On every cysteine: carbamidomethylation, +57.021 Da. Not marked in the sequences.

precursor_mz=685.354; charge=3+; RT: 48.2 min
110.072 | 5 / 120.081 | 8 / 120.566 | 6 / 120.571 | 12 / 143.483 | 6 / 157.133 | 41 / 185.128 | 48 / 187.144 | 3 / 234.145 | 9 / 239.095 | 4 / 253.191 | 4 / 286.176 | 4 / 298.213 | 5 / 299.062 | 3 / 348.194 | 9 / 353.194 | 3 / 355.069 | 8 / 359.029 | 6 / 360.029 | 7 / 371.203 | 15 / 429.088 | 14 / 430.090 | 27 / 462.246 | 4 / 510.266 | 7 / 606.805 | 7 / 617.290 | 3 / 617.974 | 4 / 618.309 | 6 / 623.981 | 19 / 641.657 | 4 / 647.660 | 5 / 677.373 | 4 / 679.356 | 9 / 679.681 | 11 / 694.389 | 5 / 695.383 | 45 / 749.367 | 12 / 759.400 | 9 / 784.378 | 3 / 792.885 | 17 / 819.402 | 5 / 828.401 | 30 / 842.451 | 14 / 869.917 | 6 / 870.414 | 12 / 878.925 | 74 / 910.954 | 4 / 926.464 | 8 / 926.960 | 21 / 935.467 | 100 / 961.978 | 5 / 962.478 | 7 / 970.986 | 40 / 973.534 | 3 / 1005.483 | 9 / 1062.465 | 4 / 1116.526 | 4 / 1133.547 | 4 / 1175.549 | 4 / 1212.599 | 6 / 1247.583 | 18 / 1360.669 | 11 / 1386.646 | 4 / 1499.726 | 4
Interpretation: LALTASHINQM(diox)FPNIHSK, 90%
Monoisotopic mass: 2053.0415 Da
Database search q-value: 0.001
Stretches of unproven order: P13-I15, S17-K18
Fragment ions: imm(H) (110.072) | imm(F) (120.081) | a2 (157.133) | b2 (185.128) | y2 (234.145) | int. ALT (286.176) | b3 (298.213) | y6++ (348.194) | y3-H2O (353.194) | y3 (371.203) | int. PNIH (462.246) | b11++ (606.805) | y16+++ (623.981) | y17+++ (647.660) | y6-H2O (677.373) | precursor-H2O+++ (679.356) | precursor-NH3+++ (679.681) | b7 (694.389) | y6 (695.383) | y12++ (749.367) | y13++ (792.885) | y14-H2O++ (819.402) | y14++ (828.401) | y7 (842.451) | y15-H2O++ (869.917) | y15-NH3++ (870.414) | y15++ (878.925) | b16++ (910.954) | y16-H2O++ (926.464) | y16-NH3++ (926.960) | y16++ (935.467) | y17-H2O++ (961.978) | y17-NH3++ (962.478) | y17++ (970.986) | y8 (1005.483) | y9 (1133.547) | b11 (1212.599) | y10 (1247.583) | y11 (1360.669)

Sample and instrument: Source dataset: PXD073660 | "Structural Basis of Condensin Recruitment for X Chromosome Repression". Species sampled: Caenorhabditis elegans. The study asks how the C. elegans dosage compensation condensin IDC is recruited to the X chromosomes and identifies SDC-3 as an adaptor binding the DPY-27 elbow. Purified recombinant condensin IDC subcomplexes and SDC-3 fragments were cross-linked with BS3 and analysed by cross-linking mass spectrometry to support cryo-EM structural modelling. Conditions of this sample: treatment: BS3 cross-linking; dose: 0.5 mM BS3; extract: in-gel trypsin digest of cross-linked bands. Protease: trypsin. Recorded on Orbitrap Ascend.